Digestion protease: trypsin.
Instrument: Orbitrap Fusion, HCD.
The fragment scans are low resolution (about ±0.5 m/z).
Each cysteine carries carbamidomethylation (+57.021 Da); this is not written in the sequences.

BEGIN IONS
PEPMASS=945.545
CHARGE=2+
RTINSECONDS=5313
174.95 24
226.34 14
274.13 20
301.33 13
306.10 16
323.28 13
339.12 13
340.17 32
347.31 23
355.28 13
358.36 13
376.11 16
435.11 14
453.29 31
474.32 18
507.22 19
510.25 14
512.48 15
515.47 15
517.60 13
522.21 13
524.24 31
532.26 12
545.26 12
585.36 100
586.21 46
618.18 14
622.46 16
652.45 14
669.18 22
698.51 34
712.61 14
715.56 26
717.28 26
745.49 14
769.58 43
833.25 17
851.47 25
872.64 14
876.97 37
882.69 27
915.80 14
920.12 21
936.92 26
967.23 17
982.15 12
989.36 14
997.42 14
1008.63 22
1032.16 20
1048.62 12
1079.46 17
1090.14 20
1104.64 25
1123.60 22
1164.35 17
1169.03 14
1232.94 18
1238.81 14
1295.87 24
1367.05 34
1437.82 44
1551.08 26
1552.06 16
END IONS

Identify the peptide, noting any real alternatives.
NPQLAAGDQILAIPTLVR
Confidence: 99%

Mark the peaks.
585.36 y(5); 586.21 y(5) isotope; 1437.82 y(14); 769.58 y(7); 698.51 y(6); 1367.05 y(13); 340.17 b(3); 453.29 b(4); 524.24 b(5); 882.69 y(8); 1551.08 y(15); 936.92 precursor-H2O++; 1104.64 b(11)-NH3; 174.95 y(1); 1295.87 y(12); 1123.60 y(10); 1008.63 b(10); 274.13 y(2); 507.22 b(5)-NH3; 1552.06 y(15) isotope; 1238.81 y(11); 435.11 b(4)-H2O; 652.45 b(7); 323.28 b(3)-NH3

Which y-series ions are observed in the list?
y1, y2, y5, y6, y7, y8, y10, y11, y12, y13, y14 and y15.

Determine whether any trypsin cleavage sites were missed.
No missed cleavages.